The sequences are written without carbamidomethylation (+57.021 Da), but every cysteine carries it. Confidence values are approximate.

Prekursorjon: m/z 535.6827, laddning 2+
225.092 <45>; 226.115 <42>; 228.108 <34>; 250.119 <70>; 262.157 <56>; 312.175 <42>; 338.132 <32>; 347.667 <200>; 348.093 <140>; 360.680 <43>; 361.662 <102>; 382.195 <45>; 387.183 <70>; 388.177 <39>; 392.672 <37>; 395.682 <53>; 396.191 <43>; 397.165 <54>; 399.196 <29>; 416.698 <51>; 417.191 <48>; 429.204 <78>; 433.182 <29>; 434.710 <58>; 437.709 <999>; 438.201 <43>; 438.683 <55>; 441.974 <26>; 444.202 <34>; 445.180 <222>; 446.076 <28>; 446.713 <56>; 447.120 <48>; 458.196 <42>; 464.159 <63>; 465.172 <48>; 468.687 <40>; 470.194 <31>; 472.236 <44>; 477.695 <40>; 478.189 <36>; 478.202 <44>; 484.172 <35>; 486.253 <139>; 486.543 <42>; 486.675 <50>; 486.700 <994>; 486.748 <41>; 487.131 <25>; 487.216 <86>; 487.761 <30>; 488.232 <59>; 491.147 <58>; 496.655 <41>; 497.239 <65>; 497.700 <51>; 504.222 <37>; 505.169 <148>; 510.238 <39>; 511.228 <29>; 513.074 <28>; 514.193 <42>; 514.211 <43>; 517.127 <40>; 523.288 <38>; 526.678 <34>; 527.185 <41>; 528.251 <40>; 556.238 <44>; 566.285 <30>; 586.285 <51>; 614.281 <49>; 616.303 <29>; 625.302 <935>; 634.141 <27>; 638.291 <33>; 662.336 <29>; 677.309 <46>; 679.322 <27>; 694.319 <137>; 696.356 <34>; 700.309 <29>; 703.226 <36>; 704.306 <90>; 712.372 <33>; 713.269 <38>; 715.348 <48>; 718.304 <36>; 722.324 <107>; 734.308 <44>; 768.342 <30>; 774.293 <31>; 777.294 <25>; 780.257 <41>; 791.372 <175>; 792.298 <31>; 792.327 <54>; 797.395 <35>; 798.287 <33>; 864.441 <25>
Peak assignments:
y2 +HR 312.18
y4 +ES 528.25
y5 +P 625.30
y6 +S[+79.9663] 792.30
y7 2+ +P 445.18
b3 +T[+79.9663]PS[+79.9663] 446.08
y4-H2O 510.24
y4-NH3 511.23
y6-H3PO4 694.32
y6-H2O 774.29
y6-H3PO4 2+ 347.67
y7-H3PO4 791.37
y7-H3PO4 2+ 396.19
b3-H3PO4 348.09
b7-H3PO4 798.29
precursor-H3PO4 2+ 486.70
precursor-H2O 2+ 526.68
Candidates:
* T[+79.9663]PS[+79.9663]PESHR (99%)
Mods: phosphorylation on T1 and phosphorylation on S3; Monoisotopic mass: 1069.3631 Da; Mass error: -11.4 ppm; Bond coverage: 5 of 7; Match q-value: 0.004; Protein match: Microtubule-associated protein 1S (MAP1S, Q66K74); Position in protein: 638-645; Neutral mass: 1069.351 Da

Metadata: The sample was taken from Homo sapiens. Protease used: trypsin. The instrument was autoflex.